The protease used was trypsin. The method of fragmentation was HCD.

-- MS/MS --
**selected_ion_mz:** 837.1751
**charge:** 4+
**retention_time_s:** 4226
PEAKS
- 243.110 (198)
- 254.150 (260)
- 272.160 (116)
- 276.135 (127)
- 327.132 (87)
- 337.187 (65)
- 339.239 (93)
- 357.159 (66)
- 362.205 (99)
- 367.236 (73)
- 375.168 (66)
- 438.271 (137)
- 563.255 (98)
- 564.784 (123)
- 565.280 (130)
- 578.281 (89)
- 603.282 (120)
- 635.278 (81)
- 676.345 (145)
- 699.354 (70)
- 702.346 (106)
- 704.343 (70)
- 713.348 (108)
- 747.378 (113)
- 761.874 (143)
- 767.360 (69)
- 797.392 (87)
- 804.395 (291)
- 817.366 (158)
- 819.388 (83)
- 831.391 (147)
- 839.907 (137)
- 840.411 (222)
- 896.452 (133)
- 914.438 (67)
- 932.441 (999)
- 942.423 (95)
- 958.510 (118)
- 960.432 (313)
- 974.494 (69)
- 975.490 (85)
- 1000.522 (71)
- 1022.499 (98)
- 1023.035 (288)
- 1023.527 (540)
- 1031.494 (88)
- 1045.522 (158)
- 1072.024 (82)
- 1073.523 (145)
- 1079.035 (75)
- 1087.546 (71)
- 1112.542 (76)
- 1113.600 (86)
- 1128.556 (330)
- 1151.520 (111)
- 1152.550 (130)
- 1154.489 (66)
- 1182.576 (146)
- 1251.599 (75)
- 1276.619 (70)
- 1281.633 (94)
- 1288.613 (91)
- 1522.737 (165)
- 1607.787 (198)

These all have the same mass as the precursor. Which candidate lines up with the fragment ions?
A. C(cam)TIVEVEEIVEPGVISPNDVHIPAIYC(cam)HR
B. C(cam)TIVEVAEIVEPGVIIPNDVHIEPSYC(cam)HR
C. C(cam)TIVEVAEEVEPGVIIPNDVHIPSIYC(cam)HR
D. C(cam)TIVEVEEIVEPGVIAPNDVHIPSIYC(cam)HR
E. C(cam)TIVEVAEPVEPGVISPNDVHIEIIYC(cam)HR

Option: D; peptide: C(cam)TIVEVEEIVEPGVIAPNDVHIPSIYC(cam)HR. Matches (b and y ions) = 13 for A, 4 for B, 10 for C, 18 for D and 4 for E.

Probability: 99%
Explained peaks: 635.278 [y4]; 932.441 [y7]; 1045.522 [y8]; 1182.576 [y9]; 1281.633 [y10]; 1607.787 [y13]; 804.395 [y13++]; 839.907 [y14++]; 896.452 [y15++]; 974.494 [y17++]; 1023.035 [y18++]; 1087.546 [y19++]; 375.168 [b3]; 603.282 [b5]; 702.346 [b6]; 831.391 [b7]; 960.432 [b8]; 1073.523 [b9]; 817.366 [y6-H2O]; 914.438 [y7-H2O]; 1079.035 [y19-NH3++]; 1128.556 [y20-NH3++]; 357.159 [b3-H2O]; 942.423 [b8-H2O]; 254.150 [PGV internal]; 327.132 [PND internal]; 367.236 [PGVI internal]; 438.271 [PGVIA internal]; 563.255 [PNDVH internal]; 676.345 [PNDVHI internal]; 840.411 [y14++ M+1]